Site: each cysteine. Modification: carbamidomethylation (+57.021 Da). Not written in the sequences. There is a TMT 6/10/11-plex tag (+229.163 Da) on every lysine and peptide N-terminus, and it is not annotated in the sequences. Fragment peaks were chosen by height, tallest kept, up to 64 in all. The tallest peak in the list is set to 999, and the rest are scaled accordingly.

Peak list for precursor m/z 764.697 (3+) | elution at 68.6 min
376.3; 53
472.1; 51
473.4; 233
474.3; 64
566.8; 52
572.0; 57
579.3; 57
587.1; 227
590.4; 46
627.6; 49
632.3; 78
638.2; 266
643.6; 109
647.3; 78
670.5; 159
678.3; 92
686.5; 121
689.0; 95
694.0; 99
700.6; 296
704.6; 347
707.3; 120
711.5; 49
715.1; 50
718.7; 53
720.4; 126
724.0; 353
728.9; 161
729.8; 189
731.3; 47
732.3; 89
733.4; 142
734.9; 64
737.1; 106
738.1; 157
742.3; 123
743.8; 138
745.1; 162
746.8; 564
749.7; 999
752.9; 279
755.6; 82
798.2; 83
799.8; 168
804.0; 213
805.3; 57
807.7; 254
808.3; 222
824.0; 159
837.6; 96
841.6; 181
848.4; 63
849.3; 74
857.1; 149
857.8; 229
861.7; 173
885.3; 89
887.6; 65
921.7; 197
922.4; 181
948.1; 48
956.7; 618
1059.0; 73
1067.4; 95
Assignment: HPHDIIDDINSGAVECP(ox)AS
Estimated confidence: 65%
Neutral mass: 2291.069 Da
Fragment matches: 579.3 -> y5, 678.3 -> y6 +V, 587.1 -> b8^2, 643.6 -> b9^2 +I, 700.6 -> b10^2 +N, 743.8 -> b11^2 +S, 808.3 -> b13^2 +GA, 857.8 -> b14^2 +V, 922.4 -> b15^2 +E, 731.3 -> y7-H2O, 734.9 -> b11-H2O^2, 848.4 -> b14-H2O^2

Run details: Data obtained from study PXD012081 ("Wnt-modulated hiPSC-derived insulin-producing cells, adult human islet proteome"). Organism of origin: Homo sapiens. Experimental condition: run type: fraction series; material: hiPSC-derived pancreatic endocrine cells and adult pancreatic islets (mixed in TMT pool); extract: basic pH reversed-phase peptide fraction. Proteins were subjected to digestion with trypsin. Fragment spectra were generated by CID and measured on Orbitrap Fusion. Fragment tolerance: 0.5 m/z.